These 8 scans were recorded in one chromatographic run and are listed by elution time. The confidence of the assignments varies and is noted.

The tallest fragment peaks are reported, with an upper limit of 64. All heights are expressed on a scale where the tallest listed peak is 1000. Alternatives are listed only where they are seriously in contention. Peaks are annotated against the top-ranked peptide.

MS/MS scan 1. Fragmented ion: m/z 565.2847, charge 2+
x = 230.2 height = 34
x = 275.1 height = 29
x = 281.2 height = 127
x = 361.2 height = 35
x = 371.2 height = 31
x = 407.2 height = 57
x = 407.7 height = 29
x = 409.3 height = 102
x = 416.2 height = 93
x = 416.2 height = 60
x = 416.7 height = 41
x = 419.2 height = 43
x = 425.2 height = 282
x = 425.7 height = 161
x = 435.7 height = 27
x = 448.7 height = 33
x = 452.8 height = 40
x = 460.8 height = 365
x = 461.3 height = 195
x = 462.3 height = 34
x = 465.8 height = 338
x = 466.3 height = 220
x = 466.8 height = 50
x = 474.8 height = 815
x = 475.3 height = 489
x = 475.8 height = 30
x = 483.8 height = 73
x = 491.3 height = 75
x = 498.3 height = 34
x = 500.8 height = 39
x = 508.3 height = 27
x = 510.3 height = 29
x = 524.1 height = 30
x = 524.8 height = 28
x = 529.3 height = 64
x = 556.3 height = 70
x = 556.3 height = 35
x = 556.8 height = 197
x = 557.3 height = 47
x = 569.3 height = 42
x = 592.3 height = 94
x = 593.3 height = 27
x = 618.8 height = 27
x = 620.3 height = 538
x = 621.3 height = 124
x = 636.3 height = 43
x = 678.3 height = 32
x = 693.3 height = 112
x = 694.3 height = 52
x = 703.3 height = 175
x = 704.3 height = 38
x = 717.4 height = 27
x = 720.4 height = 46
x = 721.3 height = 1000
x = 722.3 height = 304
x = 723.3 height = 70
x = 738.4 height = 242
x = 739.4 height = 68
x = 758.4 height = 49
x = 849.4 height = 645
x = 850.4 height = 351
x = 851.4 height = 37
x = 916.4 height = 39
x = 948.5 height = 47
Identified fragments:
281.2  y2
409.3  y3
416.2  b4-H2O
425.2  b8++
474.8  b9++
491.3  b5
510.3  y4
556.3  parent-H2O++
592.3  a6
620.3  b6
678.3  y6-H2O
693.3  a7
703.3  b7-H2O
721.3  b7
722.3  b7 isotope
849.4  b8
850.4  b8 isotope
916.4  y8
948.5  b9
Shortlist:
1. GRYGGETKVY [firm, 99%]
PTMs: none
Intensity explained: 56%
Bonds covered: 6 of 9
From protein: Serine/arginine-rich splicing factor 7 (SRSF7, Q16629)
Organism: Homo sapiens
Neutral mass: 1128.555 Da

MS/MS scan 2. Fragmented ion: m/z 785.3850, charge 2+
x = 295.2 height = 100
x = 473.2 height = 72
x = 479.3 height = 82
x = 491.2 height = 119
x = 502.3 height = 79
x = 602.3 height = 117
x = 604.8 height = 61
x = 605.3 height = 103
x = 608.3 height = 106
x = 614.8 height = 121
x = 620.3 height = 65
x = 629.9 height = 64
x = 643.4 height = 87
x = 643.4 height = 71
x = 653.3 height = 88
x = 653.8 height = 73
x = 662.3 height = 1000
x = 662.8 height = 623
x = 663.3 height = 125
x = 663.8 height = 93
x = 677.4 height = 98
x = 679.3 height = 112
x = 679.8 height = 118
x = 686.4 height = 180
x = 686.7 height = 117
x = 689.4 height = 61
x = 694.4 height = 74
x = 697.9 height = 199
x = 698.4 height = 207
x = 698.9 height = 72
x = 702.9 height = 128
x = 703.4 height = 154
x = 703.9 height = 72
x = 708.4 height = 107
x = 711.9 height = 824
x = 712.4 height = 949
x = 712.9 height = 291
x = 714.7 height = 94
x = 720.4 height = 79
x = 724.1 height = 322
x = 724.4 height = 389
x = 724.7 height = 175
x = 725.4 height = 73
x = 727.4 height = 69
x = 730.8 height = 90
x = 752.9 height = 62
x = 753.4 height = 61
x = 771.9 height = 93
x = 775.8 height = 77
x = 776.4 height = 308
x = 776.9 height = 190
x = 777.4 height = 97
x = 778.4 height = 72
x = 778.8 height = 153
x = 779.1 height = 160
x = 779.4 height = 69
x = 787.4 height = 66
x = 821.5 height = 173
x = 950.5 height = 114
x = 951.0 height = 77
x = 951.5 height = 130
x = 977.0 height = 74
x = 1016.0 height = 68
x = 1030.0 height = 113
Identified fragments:
473.2  y4-H2O
479.3  b4
491.2  y4
602.3  y5-H2O
614.8  y10++
620.3  y5
662.3  b11++
679.3  y11++
708.4  b6
711.9  b12++
776.4  parent-H2O++
821.5  b7
950.5  b8
Shortlist:
1. VLEHTKIEEEDVE [firm, 99%]
PTMs: none
Intensity explained: 31%
Bonds covered: 9 of 12
From protein: Phosducin (PDC, P20941)
Organism: Homo sapiens
Neutral mass: 1568.755 Da

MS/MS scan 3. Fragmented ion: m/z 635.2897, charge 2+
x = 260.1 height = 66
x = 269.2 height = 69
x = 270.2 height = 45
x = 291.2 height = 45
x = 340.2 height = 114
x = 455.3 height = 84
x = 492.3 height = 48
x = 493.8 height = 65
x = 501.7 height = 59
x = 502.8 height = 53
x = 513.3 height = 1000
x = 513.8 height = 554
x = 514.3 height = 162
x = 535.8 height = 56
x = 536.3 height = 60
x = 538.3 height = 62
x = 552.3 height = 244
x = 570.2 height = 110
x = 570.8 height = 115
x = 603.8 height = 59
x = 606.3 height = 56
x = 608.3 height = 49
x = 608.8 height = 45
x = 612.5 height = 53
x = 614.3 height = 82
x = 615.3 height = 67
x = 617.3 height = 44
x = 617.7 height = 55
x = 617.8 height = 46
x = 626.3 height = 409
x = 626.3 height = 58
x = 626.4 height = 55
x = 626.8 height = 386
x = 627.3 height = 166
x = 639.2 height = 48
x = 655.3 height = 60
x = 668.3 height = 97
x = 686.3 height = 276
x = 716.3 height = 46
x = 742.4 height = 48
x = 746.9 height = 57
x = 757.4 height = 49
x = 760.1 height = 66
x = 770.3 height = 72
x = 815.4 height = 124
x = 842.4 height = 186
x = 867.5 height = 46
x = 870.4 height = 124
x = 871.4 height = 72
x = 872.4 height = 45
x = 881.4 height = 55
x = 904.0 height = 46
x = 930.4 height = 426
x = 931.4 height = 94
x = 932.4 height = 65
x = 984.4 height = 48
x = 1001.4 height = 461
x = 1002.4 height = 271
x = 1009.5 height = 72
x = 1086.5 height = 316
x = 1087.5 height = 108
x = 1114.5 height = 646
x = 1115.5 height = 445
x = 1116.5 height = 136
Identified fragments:
269.2  y2
340.2  y3
455.3  y4
513.3  y9++
570.8  y10++
615.3  b5
626.3  parent-H2O++
655.3  y6
668.3  b6-H2O
686.3  b6
770.3  y7
815.4  b7
930.4  b8
931.4  b8 isotope
984.4  b9-NH3
1001.4  b9
1002.4  b9 isotope
1114.5  b10
1115.5  b10 isotope
Shortlist:
1. EDVRDAEDALH [firm, 99%]
PTMs: none
Intensity explained: 53%
Bonds covered: 9 of 10
From protein: Serine/arginine-rich splicing factor 10 (SRSF10, O75494)
Organism: Homo sapiens
Neutral mass: 1268.565 Da

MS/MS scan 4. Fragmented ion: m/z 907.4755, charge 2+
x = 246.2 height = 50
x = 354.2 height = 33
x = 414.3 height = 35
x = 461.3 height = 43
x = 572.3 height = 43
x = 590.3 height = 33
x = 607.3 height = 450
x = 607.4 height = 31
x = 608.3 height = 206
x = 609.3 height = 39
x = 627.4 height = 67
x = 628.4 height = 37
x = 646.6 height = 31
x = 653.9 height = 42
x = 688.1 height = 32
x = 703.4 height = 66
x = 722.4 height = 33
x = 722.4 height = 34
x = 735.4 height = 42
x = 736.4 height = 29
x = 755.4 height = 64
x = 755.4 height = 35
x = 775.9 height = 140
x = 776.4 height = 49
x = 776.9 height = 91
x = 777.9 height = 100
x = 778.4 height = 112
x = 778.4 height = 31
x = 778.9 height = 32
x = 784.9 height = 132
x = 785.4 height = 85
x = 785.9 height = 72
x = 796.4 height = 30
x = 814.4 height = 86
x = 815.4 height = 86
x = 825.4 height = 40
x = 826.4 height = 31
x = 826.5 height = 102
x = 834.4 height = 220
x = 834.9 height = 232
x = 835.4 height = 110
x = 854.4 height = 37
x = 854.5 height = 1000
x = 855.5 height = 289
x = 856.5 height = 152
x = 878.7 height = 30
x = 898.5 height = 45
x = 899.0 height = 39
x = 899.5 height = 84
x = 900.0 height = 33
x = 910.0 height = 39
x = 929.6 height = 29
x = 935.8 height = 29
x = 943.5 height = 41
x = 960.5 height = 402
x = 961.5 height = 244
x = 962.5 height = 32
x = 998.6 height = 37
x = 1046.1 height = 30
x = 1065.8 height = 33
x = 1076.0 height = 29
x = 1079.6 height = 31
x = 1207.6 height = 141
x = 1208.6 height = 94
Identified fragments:
246.2  y2
590.3  y5-NH3
607.3  y5
627.4  b5
628.4  b5 isotope
735.4  y6
755.4  b6
784.9  b13++
826.5  a7
834.4  b14++
854.5  b7
855.5  b7 isotope
898.5  parent-H2O++
943.5  y8-NH3
960.5  y8
961.5  y8 isotope
1079.6  b9
1207.6  b10
1208.6  b10 isotope
Shortlist:
1. LRDIEQVPQQPTYVQ [firm, 99%]
PTMs: none
Intensity explained: 56%
Bonds covered: 7 of 14
From protein: Growth factor receptor-bound protein 2 (GRB2, P62993)
Organism: Homo sapiens
Neutral mass: 1812.936 Da

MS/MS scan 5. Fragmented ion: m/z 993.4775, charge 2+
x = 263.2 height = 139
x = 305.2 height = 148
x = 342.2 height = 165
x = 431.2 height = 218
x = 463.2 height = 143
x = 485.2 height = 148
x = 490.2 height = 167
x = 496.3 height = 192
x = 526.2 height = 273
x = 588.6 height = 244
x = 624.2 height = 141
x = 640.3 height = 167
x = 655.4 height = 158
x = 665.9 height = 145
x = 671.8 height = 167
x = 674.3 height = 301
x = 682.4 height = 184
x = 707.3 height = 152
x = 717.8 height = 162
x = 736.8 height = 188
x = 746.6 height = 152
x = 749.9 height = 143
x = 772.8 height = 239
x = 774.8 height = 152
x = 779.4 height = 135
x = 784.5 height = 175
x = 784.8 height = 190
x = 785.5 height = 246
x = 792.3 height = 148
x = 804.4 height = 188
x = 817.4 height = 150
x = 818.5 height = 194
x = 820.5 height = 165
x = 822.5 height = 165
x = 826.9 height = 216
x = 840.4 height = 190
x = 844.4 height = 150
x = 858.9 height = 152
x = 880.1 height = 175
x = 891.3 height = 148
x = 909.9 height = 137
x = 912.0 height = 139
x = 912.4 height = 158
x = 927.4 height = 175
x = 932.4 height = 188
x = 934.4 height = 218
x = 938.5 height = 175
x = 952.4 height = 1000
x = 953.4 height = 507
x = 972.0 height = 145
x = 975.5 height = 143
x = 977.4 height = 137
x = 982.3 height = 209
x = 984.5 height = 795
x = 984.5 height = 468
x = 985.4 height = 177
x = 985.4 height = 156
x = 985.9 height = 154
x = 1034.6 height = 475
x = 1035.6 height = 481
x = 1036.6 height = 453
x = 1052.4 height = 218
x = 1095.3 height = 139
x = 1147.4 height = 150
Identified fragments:
496.3  b4
526.2  y5
624.2  b5
674.3  b12++
820.5  b7
934.4  y9-H2O
952.4  y9
953.4  y9 isotope
984.5  parent-H2O++
1034.6  b9
Shortlist:
1. RLPEQPVDVPSEIADSSM[Oxidation] [tentative, 40%]
2. anything else [tentative, 60%]
Neutral mass: 1984.940 Da

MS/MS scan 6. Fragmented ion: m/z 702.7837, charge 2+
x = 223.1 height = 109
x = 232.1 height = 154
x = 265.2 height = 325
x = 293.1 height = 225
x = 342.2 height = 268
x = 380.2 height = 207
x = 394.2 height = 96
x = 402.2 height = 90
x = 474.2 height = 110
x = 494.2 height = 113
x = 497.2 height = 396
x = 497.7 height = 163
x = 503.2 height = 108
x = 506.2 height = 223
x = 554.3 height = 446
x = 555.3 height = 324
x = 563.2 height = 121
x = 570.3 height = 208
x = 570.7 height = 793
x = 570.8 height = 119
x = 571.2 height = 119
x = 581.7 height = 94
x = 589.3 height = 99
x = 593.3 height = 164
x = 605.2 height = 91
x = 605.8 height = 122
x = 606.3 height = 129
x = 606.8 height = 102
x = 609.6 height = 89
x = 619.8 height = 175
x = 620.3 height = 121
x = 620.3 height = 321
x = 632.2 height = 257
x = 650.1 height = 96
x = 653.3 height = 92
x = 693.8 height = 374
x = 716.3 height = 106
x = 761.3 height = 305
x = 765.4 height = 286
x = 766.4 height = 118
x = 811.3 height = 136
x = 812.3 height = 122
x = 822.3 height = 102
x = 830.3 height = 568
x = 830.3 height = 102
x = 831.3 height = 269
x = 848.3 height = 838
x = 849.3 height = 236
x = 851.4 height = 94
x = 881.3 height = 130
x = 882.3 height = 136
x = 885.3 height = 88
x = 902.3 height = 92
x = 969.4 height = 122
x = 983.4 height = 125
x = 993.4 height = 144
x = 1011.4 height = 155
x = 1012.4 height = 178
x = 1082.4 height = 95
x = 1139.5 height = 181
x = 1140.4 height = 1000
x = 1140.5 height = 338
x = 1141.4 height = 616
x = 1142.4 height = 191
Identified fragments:
232.1  a2
265.2  y2
394.2  y3
503.2  b5
632.2  b6
693.8  parent-H2O++
761.3  b7
830.3  b8-H2O
848.3  b8
849.3  b8 isotope
902.3  y7
983.4  a9
993.4  b9-H2O
1011.4  b9
1140.4  b10
Shortlist:
1. C[Carbamidomethyl]VAGDEESYEVF [firm, 99%]
PTMs: carbamidomethylation on C1
Intensity explained: 34%
Bonds covered: 6 of 11
Neutral mass: 1403.553 Da

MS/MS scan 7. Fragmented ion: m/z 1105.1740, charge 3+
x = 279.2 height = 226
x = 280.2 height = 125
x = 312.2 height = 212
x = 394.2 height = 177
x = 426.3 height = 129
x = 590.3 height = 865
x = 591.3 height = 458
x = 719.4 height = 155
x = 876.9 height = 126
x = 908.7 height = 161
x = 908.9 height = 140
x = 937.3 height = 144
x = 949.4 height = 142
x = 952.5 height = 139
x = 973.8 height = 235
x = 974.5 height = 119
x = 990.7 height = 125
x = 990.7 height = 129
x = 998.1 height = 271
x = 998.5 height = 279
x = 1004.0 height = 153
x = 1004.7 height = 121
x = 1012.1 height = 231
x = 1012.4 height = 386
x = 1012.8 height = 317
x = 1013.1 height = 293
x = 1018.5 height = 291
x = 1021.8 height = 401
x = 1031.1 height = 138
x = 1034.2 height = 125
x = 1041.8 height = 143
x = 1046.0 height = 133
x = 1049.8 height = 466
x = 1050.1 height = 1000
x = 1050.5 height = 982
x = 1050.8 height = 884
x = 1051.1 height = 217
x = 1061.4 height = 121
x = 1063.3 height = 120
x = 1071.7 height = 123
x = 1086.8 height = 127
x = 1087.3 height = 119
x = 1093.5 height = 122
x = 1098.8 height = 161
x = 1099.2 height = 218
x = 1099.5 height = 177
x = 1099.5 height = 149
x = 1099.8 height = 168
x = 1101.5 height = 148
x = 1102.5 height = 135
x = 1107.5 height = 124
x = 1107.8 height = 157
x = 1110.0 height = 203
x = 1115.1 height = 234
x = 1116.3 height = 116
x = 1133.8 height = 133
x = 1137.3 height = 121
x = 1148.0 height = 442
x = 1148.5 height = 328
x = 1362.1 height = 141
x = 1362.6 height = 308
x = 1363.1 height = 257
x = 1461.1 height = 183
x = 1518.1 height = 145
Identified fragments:
279.2  y2
394.2  y3
590.3  y5
719.4  y6
908.7  b25+++
1004.0  b18++
1012.4  b28+++
1018.5  y9
1050.1  b29+++ or y19-H2O++
1061.4  b19++
1099.2  parent-H2O+++
1099.5  b10
1107.8  y20++
1148.0  b21++
1362.6  b25++
1518.1  b28++
Shortlist:
1. SEMAKVEQPVPDHSELVEDSSPDSEPVDLF as its M+1 isotope [good, 90%]
PTMs: none
Intensity explained: 32%
Bonds covered: 8 of 29
From protein: Reticulon-4 (RTN4, Q9NQC3)
Organism: Homo sapiens
Neutral mass: 3312.500 Da (M+1 peak)

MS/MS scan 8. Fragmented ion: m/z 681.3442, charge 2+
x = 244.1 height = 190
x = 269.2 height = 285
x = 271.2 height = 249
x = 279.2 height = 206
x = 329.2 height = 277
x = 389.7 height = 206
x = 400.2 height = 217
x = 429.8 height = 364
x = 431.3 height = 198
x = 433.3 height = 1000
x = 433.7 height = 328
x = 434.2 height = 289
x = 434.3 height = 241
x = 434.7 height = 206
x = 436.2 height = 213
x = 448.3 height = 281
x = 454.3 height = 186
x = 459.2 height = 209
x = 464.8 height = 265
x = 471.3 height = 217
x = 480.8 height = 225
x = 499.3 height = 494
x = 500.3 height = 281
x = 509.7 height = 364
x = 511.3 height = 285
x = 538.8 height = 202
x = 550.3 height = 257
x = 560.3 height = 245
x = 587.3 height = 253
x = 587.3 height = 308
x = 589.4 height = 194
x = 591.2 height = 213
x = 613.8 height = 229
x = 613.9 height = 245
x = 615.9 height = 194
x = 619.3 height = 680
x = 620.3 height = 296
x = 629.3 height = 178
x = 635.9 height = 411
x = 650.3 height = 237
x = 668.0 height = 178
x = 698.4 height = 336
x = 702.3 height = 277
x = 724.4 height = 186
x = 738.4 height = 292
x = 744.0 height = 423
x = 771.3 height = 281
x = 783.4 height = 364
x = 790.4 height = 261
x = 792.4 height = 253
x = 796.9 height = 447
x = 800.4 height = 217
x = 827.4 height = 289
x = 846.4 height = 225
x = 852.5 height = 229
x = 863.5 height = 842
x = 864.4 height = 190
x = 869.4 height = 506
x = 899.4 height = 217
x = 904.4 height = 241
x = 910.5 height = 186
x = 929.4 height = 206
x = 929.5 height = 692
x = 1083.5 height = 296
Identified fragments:
271.2  b3
279.2  y2
433.3  y4
471.3  a5
499.3  b5
619.3  y5
620.3  y5 isotope
863.5  y7
864.4  y7 isotope
929.5  b8
1083.5  b10
Shortlist:
1. GVNVEPFWPGLF [fair, 70%]
2. anything else [speculative, 30%]
Neutral mass: 1360.674 Da

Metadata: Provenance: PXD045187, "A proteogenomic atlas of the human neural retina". The sample was taken from Homo sapiens. Proteogenomic atlas of the healthy human neural retina, combining long-read RNA sequencing, whole-genome sequencing and shotgun proteomics to find novel transcript and protein isoforms. Neural retina from three donors without visual impairment was digested with several proteases to maximise coverage and searched against a custom database of predicted novel open reading frames. Conditions of this sample: material: neural retina; clinical group: healthy (no visual impairment). Digested with chymotrypsin. Instrument: timsTOF Pro 2. Fragment masses are of low resolution, good to about 0.5 m/z.